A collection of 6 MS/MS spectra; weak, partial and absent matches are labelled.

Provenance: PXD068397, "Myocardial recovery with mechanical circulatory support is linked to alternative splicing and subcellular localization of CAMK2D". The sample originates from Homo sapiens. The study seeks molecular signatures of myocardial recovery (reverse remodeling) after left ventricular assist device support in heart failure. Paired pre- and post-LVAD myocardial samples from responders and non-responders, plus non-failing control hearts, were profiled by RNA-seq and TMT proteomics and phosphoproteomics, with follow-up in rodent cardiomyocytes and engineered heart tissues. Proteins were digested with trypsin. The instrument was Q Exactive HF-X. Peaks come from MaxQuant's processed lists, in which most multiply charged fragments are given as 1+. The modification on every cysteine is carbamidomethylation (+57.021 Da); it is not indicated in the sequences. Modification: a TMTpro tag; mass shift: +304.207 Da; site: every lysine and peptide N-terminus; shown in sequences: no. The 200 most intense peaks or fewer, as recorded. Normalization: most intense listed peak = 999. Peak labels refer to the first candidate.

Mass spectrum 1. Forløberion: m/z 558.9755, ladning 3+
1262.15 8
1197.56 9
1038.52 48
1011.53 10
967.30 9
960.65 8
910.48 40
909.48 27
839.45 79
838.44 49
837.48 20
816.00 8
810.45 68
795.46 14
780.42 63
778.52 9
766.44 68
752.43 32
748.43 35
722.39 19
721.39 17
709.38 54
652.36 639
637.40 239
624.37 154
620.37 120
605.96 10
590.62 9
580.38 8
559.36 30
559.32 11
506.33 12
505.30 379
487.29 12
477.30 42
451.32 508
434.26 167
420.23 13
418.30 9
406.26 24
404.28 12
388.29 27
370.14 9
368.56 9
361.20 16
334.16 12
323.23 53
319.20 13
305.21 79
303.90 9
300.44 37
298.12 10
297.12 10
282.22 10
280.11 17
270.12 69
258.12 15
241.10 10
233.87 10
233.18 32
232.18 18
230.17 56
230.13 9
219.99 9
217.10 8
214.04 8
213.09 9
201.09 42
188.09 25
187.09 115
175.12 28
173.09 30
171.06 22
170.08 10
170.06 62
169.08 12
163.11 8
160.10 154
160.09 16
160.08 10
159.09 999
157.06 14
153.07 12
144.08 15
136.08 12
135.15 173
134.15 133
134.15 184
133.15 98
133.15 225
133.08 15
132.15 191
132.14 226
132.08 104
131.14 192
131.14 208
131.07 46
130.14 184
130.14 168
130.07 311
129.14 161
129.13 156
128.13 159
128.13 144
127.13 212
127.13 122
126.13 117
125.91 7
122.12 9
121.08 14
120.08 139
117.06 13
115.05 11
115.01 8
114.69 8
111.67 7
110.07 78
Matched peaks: 451.32 (y1 +K); 637.40 (y2 +W); 319.20 (y2++); 766.44 (y3 +E); 837.48 (y4 +A); 434.26 (b1 +E); 505.30 (b2 +A); 652.36 (b3 +F); 838.44 (b4 +W); 909.48 (b5 +A); 1038.52 (b6 +E); 620.37 (y2-NH3); 748.43 (y3-H2O); 487.29 (b2-H2O); 406.26 (a1); 477.30 (a2); 624.37 (a3); 810.45 (a4); 173.09 (int AE-CO); 201.09 (int AE); 230.13 (int WA-CO); 258.12 (int WA); 334.16 (int FW); 120.08 (immonium F); 159.09 (immonium W); 305.21 (intact tag); 126.13 (reporter); 127.13 (reporter); 127.13 (reporter); 128.13 (reporter); 128.13 (reporter); 129.13 (reporter); 129.14 (reporter); 130.14 (reporter); 130.14 (reporter); 131.14 (reporter); 131.14 (reporter); 132.14 (reporter); 132.15 (reporter); 133.15 (reporter); 133.15 (reporter); 134.15 (reporter); 134.15 (reporter); 135.15 (reporter); 121.08 (immonium F isotope); 160.10 (immonium W isotope)
First choice: EAFWAEWK
Match probability: 99%
Next best: none close
Precursor error: -1.0 ppm
Matched intensity: 79%
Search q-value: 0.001
Protein match: Telethonin (TCAP, O15273)
Location: 19-26
Residues whose order the peaks leave open: none

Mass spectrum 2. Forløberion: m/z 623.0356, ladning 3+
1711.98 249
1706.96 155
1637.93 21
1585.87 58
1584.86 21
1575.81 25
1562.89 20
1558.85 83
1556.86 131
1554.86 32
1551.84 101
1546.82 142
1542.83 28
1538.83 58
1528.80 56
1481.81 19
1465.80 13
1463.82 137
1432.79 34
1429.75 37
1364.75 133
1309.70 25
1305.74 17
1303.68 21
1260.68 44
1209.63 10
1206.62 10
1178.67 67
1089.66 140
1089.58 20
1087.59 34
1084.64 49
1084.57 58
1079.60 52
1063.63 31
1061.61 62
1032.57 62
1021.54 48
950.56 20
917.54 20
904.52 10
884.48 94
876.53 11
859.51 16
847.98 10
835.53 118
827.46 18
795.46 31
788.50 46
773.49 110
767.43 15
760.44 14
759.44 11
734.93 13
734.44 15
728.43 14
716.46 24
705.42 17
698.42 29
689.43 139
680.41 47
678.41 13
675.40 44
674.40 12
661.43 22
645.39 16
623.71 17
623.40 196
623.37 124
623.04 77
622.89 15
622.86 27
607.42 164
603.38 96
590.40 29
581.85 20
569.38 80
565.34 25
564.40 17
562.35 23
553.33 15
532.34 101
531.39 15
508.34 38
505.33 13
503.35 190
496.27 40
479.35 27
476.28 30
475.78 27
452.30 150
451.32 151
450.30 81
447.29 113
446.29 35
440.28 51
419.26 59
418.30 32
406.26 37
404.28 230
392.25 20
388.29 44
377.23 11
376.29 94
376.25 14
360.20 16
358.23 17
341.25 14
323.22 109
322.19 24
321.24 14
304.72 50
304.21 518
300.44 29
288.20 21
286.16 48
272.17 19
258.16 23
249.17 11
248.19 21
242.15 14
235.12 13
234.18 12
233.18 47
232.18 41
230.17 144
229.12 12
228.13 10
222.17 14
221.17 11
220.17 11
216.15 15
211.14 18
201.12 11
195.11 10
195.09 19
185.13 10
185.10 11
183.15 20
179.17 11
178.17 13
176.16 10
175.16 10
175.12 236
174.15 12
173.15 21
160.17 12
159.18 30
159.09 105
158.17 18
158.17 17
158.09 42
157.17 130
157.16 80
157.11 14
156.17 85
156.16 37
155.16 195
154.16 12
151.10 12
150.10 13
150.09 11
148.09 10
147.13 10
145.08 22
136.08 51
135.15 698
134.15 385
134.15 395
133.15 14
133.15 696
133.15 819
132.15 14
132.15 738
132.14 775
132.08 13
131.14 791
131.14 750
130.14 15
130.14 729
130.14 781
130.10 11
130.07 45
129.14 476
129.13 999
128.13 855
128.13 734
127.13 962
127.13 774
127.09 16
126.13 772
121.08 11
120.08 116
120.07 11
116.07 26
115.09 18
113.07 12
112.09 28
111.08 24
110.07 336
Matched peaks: 175.12 (y1 +R); 607.42 (y2 +K); 304.21 (y2++); 835.53 (y4 +LD); 950.56 (y5 +D); 475.78 (y5++); 1079.60 (y6 +E); 1178.67 (y7 +V); 1364.75 (y8 +W); 1463.82 (y9 +V); 404.28 (b1 +V); 503.35 (b2 +V); 689.43 (b3 +W); 788.50 (b4 +V); 917.54 (b5 +E); 1032.57 (b6 +D); 1260.68 (b8 +LD); 157.11 (y1-H2O); 158.09 (y1-NH3); 590.40 (y2-NH3); 705.42 (y3-NH3); 376.29 (a1); 661.43 (a3); 623.04 (precursor+++); 112.09 (immonium R-NH3); 159.09 (immonium W); 126.13 (reporter); 127.13 (reporter); 127.13 (reporter); 128.13 (reporter); 128.13 (reporter); 129.13 (reporter); 129.14 (reporter); 130.14 (reporter); 130.14 (reporter); 130.14 (reporter); 131.14 (reporter); 131.14 (reporter); 132.14 (reporter); 132.15 (reporter); 132.15 (reporter); 133.15 (reporter); 133.15 (reporter); 133.15 (reporter); 134.15 (reporter); 134.15 (reporter); 135.15 (reporter); 304.72 (y2++ isotope); 476.28 (y5++ isotope); 623.37 (precursor+++ isotope); 623.71 (precursor+++ 2nd isotope)
First choice: VVWVEDLDKR
Match probability: 99%
Next best: none close
Precursor error: -0.6 ppm
Matched intensity: 72%
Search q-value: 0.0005
Protein match: ATP-dependent RNA helicase DDX3Y (DDX3Y, O15523)
Location: 417-426
Residues whose order the peaks leave open: L7-D8

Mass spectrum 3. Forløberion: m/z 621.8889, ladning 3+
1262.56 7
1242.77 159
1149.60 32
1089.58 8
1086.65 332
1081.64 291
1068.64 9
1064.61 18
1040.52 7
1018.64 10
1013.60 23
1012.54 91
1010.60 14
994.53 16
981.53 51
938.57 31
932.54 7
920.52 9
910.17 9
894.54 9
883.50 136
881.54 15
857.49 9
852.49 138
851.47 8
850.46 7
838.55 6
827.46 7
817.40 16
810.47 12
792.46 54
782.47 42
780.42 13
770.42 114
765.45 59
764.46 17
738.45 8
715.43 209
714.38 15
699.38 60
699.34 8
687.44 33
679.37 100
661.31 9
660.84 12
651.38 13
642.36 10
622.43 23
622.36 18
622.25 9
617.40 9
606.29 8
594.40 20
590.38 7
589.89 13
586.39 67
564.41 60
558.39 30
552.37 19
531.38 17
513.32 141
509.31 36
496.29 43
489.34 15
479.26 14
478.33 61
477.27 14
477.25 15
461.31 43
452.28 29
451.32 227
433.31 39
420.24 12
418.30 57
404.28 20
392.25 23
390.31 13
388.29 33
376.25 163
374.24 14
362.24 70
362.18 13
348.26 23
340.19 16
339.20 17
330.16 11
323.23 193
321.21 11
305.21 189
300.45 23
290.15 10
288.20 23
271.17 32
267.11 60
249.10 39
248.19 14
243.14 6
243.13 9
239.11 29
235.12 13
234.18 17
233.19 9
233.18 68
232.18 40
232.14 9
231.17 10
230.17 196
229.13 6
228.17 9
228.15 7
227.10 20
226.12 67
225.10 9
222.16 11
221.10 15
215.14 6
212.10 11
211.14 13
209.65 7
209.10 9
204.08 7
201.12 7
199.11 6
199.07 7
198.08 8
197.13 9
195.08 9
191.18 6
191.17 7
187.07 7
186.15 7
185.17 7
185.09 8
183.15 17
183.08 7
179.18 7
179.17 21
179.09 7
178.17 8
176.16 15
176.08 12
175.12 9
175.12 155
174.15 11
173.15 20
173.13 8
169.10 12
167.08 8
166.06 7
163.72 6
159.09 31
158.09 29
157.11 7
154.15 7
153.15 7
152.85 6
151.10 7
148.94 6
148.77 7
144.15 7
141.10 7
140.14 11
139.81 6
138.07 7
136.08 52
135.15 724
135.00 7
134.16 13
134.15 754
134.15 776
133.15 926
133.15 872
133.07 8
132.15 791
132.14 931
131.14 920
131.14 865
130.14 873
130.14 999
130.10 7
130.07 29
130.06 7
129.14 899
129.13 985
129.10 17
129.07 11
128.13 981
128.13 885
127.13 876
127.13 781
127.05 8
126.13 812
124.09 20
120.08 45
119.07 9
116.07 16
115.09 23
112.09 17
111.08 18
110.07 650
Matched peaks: -
First choice: no reliable match

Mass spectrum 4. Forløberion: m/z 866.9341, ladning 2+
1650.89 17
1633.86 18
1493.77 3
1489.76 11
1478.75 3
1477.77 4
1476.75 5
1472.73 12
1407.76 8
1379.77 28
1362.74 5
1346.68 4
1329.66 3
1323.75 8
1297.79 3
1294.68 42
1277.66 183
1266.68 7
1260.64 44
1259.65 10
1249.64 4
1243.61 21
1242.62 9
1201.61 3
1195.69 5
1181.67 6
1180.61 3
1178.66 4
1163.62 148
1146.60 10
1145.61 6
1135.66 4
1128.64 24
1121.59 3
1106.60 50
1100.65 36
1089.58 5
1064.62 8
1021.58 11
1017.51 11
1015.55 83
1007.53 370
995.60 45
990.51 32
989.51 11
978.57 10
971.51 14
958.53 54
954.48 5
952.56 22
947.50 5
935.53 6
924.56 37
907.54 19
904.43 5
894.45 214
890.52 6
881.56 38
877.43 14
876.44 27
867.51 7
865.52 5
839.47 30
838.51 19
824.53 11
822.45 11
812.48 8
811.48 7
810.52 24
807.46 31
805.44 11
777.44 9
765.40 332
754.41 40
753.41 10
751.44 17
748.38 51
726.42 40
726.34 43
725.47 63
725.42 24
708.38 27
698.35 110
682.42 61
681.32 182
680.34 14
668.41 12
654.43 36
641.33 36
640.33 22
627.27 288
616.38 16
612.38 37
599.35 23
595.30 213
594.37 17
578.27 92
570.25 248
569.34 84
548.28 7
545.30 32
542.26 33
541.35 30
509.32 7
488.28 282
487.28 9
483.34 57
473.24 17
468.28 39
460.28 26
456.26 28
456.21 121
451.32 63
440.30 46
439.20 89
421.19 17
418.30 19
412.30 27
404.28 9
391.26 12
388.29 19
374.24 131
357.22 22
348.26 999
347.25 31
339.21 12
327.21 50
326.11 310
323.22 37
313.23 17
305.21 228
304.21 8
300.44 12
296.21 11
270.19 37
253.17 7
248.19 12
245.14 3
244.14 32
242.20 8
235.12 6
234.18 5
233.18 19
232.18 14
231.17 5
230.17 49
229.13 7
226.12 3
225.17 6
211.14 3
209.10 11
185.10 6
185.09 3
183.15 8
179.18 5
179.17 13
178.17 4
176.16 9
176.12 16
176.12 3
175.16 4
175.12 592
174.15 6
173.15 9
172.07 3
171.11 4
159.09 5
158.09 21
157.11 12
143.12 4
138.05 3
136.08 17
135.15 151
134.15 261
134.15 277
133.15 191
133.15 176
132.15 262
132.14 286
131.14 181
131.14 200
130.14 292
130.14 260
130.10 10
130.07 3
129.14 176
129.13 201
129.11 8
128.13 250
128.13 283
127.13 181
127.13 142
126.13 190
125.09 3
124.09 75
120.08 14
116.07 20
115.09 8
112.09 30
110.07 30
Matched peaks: -
First choice: none found

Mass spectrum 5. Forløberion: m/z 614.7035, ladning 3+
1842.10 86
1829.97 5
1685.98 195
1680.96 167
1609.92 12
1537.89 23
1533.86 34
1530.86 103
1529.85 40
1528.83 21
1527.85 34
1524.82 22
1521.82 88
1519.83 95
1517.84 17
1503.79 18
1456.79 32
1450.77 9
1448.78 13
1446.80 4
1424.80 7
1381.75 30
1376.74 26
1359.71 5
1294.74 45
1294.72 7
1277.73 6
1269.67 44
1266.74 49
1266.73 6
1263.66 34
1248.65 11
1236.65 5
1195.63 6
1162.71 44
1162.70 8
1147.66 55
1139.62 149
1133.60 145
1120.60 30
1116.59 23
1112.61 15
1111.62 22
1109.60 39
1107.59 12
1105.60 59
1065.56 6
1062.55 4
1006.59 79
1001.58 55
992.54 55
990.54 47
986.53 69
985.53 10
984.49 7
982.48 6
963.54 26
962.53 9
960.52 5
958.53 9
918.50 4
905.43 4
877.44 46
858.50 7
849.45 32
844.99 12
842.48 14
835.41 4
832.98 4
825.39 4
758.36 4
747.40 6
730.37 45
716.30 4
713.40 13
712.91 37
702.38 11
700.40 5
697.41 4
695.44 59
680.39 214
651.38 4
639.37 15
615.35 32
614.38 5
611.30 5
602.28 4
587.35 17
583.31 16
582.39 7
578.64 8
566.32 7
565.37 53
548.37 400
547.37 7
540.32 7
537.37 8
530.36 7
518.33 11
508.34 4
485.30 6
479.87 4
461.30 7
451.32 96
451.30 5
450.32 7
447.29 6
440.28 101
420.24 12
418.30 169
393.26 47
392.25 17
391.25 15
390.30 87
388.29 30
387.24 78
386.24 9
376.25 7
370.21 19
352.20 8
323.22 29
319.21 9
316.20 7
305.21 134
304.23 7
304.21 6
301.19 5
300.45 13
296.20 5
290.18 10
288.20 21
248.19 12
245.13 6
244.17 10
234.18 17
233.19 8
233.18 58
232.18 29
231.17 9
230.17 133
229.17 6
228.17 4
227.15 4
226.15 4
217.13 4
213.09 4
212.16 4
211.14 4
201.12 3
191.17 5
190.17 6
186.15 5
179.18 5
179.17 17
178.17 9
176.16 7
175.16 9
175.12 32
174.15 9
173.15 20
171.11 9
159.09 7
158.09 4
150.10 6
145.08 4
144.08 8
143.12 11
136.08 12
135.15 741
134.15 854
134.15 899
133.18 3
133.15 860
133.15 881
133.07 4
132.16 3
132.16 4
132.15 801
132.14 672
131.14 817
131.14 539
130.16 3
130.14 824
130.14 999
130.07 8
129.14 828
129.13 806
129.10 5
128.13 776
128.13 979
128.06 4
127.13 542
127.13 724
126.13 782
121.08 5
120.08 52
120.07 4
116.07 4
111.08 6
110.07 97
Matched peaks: -
First choice: no peptide assigned

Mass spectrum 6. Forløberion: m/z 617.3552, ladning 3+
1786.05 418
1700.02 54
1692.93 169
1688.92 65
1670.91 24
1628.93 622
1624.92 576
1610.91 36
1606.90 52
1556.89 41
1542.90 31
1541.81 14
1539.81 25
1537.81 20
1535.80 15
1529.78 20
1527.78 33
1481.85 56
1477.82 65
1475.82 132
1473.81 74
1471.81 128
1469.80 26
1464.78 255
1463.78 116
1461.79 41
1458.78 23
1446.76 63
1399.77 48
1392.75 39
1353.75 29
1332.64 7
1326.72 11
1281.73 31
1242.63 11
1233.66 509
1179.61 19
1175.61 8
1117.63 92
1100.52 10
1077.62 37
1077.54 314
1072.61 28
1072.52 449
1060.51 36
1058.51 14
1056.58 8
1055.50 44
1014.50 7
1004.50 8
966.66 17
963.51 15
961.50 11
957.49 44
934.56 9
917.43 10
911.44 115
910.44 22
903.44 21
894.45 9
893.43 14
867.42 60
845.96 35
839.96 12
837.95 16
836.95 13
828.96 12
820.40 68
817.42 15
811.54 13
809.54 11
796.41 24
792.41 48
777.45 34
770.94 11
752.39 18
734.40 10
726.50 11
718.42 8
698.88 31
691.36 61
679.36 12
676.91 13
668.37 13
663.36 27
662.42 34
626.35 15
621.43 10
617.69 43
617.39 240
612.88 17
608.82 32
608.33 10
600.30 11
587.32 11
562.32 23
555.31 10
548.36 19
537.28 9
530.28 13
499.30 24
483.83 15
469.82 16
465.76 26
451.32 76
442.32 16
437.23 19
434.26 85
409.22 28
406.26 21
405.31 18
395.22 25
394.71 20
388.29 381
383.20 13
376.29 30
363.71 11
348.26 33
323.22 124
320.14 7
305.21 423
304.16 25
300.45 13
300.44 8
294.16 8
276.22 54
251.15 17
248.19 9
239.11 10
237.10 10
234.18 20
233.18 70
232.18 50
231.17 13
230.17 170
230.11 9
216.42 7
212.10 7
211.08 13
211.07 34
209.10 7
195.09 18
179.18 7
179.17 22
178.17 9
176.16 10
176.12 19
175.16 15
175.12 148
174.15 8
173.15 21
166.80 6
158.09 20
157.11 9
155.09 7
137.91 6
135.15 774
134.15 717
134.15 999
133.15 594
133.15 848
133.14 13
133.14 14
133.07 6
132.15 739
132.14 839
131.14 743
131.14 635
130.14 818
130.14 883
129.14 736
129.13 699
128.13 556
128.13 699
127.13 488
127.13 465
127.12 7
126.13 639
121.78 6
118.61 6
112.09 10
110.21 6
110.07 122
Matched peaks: 451.32 (y1 +K); 442.32 (y2++ +K); 434.26 (b1 +E); 562.32 (b2 +Q); 691.36 (b3 +E); 820.40 (b4 +E); 966.66 (y3-CH4SO); 903.44 (b5-CH4SO); 406.26 (a1); 663.36 (a3); 792.41 (a4); 305.21 (intact tag); 126.13 (reporter); 127.12 (reporter); 127.13 (reporter); 127.13 (reporter); 128.13 (reporter); 128.13 (reporter); 129.13 (reporter); 129.14 (reporter); 130.14 (reporter); 130.14 (reporter); 131.14 (reporter); 131.14 (reporter); 132.14 (reporter); 132.15 (reporter); 133.14 (reporter); 133.14 (reporter); 133.15 (reporter); 133.15 (reporter); 134.15 (reporter); 134.15 (reporter); 135.15 (reporter)
First choice: EQEEM[Oxidation]KK
Match probability: 90%
Next best: none close
Precursor error: +0.0 ppm
Matched intensity: 64%
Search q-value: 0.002
Protein match: Palmdelphin (PALMD, Q9NP74)
Location: 60-66
Residues whose order the peaks leave open: none